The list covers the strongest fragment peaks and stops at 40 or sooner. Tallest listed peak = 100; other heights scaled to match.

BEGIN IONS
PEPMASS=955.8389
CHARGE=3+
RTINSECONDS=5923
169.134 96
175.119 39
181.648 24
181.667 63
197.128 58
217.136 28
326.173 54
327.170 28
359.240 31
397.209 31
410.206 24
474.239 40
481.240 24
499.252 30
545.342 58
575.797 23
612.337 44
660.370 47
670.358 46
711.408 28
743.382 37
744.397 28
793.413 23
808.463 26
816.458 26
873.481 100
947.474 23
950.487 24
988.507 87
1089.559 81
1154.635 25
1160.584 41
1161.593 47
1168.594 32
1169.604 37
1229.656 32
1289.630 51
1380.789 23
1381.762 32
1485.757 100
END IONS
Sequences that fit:
#1 IMTGAPVPTGATAIVPVEATDGGVDSVAIR (probable, 90%)
PTMs: none; Elemental formula: C124H209N33O42S; Mass error: -0.2 ppm; Source protein: Molybdopterin molybdenumtransferase 2 (moaE2, P9WJQ5); Species: Mycobacterium tuberculosis; Residues whose order the peaks leave open: I1-A5, P6-V7, P8-A13, I14-V15, P16-V17, G23-V24, S26-V27, A28-I29
Peaks accounted for:
mz,ion
1485.76,y15
873.48,y9
169.13,int PV-CO
988.51,y10
1089.56,y11
545.34,y5
197.13,int PV
326.17,int PVE
1289.63,y13
660.37,y6
1161.59,y12 iso1
670.36,b7
1160.58,y12
474.24,b5
175.12,y1
1169.60,b13 iso1
743.38,y15++
1168.59,b13
397.21,int PVEA
359.24,y3
499.25,int PTGATA
217.14,a2
816.46,y8

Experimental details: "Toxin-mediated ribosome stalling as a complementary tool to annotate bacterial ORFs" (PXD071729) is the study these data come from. Taxonomy: Mycobacterium tuberculosis H37Rv. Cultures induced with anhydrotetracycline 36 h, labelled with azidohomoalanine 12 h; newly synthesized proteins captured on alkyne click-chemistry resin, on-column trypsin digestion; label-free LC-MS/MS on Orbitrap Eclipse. Proteins were digested with trypsin. Tandem mass spectra were obtained on Orbitrap Eclipse.